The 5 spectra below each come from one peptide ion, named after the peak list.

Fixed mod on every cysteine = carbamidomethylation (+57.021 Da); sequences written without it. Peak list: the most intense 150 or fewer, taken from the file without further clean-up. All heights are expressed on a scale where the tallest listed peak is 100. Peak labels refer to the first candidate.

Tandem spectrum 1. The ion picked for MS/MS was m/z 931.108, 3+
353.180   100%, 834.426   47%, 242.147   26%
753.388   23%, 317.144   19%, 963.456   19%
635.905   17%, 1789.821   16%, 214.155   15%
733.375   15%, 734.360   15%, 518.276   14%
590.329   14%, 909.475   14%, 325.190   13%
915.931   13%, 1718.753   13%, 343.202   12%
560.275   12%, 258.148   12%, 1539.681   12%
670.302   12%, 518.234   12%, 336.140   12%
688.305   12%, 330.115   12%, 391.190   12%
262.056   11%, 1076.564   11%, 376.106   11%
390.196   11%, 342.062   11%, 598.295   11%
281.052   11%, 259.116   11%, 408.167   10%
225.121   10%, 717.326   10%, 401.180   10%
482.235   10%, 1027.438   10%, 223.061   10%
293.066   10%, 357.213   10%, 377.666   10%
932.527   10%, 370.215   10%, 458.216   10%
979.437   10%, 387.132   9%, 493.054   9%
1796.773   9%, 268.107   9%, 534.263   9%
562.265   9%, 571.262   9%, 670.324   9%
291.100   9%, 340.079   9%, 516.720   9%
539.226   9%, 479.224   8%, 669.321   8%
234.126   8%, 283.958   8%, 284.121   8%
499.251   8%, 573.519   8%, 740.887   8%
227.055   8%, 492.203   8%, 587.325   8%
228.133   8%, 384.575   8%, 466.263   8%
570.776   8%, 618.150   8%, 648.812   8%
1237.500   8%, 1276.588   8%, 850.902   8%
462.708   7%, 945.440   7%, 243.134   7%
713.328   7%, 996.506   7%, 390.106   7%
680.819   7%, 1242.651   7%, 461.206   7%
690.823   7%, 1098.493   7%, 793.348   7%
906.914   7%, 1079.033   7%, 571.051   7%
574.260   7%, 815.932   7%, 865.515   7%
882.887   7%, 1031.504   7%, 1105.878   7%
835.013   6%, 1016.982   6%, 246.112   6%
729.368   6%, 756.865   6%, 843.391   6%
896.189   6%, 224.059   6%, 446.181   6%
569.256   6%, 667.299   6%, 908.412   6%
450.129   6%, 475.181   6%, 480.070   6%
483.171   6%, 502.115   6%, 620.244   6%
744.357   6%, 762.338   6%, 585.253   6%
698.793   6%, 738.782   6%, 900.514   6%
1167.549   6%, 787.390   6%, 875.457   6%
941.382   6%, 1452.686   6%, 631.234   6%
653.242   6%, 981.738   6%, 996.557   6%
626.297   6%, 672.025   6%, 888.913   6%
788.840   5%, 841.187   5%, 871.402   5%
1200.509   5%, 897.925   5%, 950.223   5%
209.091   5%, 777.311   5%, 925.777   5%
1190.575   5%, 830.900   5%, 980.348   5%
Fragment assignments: 518.276 y4 | 733.375 y7 | 834.426 y8 | 963.456 y9 | 482.235 y9(2+) | 1076.564 y10 | 1190.575 y11 | 1452.686 y13 | 1789.821 y16 | 242.147 b2 | 370.215 b3 | 499.251 b4 | 670.324 b11(2+) | 979.437 b16(2+) | 258.148 y2-18 | 945.440 y9-18 | 1016.982 y18-17(2+) | 225.121 b2-17 | 353.180 b3-17 | 871.402 b7-18 | 626.297 b10-17(2+) | 214.155 a2 | 317.144 internal TSGA
Match: QLQEENFLHEAFDNLETSGAELEK (90%)
Bond coverage: 11 of 23
Order not shown by the fragments: Q1-L2, E5-L8, H9-A11, F12-D13, S18-A20, E21-K24

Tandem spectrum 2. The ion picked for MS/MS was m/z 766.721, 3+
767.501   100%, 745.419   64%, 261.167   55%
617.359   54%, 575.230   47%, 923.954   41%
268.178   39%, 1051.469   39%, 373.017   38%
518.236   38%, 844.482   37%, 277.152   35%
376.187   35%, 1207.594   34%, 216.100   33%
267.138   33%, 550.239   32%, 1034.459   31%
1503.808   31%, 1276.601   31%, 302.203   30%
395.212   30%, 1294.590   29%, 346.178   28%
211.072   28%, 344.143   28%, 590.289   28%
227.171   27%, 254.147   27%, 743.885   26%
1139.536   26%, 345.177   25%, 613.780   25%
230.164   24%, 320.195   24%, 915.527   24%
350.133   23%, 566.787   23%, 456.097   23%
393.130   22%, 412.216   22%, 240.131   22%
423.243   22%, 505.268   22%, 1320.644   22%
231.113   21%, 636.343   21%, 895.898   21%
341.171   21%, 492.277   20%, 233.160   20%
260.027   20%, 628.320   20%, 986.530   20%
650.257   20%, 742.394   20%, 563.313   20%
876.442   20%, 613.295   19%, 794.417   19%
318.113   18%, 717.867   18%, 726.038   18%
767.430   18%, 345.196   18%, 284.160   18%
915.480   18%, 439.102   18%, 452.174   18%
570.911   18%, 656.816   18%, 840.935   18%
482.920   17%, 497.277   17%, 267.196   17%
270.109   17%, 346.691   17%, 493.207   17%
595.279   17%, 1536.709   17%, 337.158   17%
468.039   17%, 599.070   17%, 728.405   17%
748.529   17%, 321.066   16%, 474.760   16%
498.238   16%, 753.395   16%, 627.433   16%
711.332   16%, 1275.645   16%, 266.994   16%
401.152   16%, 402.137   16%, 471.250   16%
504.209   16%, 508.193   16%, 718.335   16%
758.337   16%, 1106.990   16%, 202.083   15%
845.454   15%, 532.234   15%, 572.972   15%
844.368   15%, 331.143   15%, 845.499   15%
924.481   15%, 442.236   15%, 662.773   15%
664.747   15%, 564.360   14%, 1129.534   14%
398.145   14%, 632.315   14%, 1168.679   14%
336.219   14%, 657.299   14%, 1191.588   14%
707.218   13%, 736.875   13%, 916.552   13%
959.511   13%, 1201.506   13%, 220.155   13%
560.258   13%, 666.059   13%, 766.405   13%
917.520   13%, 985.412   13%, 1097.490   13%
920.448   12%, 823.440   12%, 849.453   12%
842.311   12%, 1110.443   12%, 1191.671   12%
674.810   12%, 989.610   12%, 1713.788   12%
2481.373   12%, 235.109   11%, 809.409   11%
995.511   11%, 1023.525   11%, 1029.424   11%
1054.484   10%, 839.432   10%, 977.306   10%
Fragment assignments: 617.359 y5 | 745.419 y6 | 844.482 y7 | 915.527 y8 | 1275.645 y12 | 235.109 b2 | 632.315 b5 | 876.442 b7 | 1023.525 b8 | 613.295 b10(2+) | 656.816 b11(2+) | 728.405 y6-17 | 1294.590 b11-18 | 995.511 a8
Match: AYHFLMLFDSSAAVQSEILR (90%)
Bond coverage: 10 of 19
Order not shown by the fragments: A1-Y2, H3-L5, M6-L7, D9-S10, S16-R20

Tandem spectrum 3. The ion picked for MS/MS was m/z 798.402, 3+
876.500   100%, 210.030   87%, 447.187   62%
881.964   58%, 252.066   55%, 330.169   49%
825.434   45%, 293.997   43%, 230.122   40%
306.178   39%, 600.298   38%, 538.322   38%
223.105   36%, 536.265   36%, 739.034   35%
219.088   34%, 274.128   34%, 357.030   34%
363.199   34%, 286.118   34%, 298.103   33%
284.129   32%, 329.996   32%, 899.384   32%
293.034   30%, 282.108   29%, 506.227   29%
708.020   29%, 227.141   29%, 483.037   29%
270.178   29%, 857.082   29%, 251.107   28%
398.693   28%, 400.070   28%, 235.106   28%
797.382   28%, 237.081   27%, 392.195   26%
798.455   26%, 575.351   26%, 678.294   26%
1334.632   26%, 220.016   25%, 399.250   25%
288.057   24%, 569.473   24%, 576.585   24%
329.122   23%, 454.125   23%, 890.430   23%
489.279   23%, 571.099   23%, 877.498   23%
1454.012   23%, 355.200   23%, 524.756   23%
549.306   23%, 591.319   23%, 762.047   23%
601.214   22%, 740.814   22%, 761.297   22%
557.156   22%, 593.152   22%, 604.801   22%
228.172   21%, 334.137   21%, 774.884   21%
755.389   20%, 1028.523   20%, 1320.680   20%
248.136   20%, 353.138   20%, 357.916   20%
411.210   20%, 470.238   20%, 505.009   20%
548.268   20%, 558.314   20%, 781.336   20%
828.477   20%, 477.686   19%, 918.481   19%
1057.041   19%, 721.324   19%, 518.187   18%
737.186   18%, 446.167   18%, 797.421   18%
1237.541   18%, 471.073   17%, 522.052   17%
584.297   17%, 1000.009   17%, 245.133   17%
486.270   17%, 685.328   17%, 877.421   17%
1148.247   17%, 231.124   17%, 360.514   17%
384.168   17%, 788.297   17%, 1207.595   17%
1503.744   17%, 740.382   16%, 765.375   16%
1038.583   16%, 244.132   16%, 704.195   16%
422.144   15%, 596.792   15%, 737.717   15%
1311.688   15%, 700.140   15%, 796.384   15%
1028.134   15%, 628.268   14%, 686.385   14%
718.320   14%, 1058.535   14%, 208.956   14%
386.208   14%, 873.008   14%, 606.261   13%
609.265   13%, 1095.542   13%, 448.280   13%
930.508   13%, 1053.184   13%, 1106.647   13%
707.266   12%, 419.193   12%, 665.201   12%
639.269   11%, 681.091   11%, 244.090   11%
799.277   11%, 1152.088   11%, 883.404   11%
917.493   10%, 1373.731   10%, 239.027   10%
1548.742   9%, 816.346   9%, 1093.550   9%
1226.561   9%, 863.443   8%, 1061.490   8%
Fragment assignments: 876.500 y7 | 1207.595 y10 | 1320.680 y11 | 774.884 y13(2+) | 825.434 y14(2+) | 881.964 y15(2+) | 917.493 y16(2+) | 230.122 y4-17(2+) | 877.421 b16-17(2+) | 877.498 y7 isotope
Match: (+42.01)-AAPDYALTDLIESDPRFESLK (90%)
Bond coverage: 7 of 20
Order not shown by the fragments: A1-Y5, D9-L10, E12-D14, P15-K21

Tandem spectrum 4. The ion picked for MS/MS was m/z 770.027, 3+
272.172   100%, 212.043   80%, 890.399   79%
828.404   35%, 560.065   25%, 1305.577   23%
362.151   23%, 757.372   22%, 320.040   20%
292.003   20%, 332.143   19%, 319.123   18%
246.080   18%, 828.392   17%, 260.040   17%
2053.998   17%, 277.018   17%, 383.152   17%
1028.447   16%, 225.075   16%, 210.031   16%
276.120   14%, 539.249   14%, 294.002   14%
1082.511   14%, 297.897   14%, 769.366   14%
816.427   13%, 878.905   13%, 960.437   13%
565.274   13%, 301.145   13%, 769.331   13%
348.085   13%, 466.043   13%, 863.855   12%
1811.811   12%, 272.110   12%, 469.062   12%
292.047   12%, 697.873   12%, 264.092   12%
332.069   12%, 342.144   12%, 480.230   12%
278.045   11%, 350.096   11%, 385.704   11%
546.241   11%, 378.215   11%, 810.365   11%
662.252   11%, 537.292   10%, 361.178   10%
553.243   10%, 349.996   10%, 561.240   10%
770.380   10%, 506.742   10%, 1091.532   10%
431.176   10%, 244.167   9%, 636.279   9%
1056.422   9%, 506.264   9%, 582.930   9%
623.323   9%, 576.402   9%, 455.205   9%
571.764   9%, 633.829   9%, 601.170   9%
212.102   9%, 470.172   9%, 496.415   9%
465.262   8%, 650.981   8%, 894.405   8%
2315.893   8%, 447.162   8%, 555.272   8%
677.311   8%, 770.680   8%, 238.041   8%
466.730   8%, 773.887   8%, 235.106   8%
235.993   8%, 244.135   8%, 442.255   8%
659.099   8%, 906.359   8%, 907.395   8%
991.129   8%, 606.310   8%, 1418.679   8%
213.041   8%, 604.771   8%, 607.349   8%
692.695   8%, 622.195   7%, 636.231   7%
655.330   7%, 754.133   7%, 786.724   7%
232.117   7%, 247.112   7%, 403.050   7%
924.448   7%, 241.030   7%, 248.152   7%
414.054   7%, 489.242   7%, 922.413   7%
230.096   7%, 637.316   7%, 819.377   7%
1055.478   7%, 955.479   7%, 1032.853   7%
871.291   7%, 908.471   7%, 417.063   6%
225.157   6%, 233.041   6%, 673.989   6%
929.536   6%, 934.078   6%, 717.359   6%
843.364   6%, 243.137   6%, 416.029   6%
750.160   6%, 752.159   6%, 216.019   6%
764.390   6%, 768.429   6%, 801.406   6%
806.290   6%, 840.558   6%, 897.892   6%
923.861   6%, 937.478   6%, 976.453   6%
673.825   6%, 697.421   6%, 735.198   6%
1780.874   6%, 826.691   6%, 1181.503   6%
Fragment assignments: 272.172 y2 | 890.399 y8 | 757.372 b6 | 828.404 b7 | 480.230 b8(2+) | 1305.577 b11 | 1418.679 b12 | 301.145 y5-18(2+) | 1055.478 b9-64 | 276.120 internal SST
Match: M(+15.99)RPNELAMCVSLPSSTMDPR (90%)
Bond coverage: 6 of 19
Order not shown by the fragments: M1-L6, C9-S11, P13-D18, P19-R20

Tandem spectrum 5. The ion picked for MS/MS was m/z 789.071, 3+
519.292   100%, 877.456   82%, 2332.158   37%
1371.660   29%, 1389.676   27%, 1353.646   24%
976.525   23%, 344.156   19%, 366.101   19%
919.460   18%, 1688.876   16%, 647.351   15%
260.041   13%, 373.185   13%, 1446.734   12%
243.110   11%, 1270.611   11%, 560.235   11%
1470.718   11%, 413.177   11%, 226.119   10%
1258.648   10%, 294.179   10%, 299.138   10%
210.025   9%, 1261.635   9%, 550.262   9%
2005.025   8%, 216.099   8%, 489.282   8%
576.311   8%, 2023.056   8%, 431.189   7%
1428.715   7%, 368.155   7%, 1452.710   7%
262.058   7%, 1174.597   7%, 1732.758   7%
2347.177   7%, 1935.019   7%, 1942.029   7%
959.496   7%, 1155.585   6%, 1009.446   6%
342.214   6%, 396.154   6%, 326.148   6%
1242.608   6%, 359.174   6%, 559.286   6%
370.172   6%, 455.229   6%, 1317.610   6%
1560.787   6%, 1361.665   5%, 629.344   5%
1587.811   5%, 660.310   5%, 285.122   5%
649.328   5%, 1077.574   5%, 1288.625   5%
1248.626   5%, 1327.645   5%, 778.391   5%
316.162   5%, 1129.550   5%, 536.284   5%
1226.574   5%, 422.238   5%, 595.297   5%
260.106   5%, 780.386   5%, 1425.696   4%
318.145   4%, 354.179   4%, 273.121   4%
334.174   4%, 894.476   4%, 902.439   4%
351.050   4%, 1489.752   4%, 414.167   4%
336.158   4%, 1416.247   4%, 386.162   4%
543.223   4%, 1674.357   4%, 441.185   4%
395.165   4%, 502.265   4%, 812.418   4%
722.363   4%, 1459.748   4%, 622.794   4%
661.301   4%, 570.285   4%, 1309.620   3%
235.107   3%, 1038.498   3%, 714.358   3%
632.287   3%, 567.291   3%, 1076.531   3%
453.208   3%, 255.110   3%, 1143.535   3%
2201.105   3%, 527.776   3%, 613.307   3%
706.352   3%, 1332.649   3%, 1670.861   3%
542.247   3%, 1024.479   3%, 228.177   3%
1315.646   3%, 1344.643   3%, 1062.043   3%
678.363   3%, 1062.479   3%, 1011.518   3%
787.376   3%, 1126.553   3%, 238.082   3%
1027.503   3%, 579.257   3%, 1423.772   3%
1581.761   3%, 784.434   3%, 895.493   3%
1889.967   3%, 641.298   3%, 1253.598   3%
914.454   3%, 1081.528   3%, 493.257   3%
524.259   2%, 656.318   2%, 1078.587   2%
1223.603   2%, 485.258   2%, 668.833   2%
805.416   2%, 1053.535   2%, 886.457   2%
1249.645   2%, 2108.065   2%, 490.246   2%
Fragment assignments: 294.179 y2 | 422.238 y3 | 519.292 y4 | 647.351 y5 | 778.391 y6 | 877.456 y7 | 976.525 y8 | 1077.574 y9 | 1248.626 y11 | 1446.734 y13 | 1560.787 y14 | 1688.876 y15 | 894.476 y16(2+) | 1935.019 y17 | 1011.518 y18(2+) | 1062.043 y19(2+) | 243.110 b3 | 344.156 b4 | 431.189 b5 | 805.416 b8 | 919.460 b9 | 559.286 b11(2+) | 1174.597 b12 | 1288.625 b13 | 1389.676 b14 | 1587.811 b16 | 502.265 y4-17 | 959.496 y8-17 | 1332.649 y12-17 | 1428.715 y13-18 | 1670.861 y15-18 | 2005.025 y18-17 | 1053.535 y19-17(2+) | 326.148 b4-18 | 413.177 b5-18 | 414.167 b5-17 | 902.439 b9-17 | 1270.611 b13-18 | 1371.660 b14-18 | 1470.718 b15-18 | 1027.503 b20-18(2+) | 316.162 a4 | 216.099 internal NT | 226.119 internal QP | 235.107 internal SF | 255.110 internal TGN-18 | 260.106 internal MQ | 273.121 internal TGN | 334.174 internal SFV | 342.214 internal VKN | 354.179 internal QPQ | 359.174 internal VMQ | 370.172 internal NPTG | 373.185 internal PQF | 489.282 internal FVKN | 570.285 internal PTGNTV | 1078.587 y9 isotope
Match: GANTSFVKNPTGNTVVMQPQFK (99%)
Bond coverage: 17 of 21
Order not shown by the fragments: G1-N3, P10-T11, F21-K22

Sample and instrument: Sample origin: Saccharomyces cerevisiae. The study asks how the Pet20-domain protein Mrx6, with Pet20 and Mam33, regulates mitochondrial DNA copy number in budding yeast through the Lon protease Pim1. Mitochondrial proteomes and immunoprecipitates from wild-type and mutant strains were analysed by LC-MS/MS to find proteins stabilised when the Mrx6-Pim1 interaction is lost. enzyme=trypsin. Data were collected on impact II. The software merged each recognised isotope cluster into one peak at charge 1.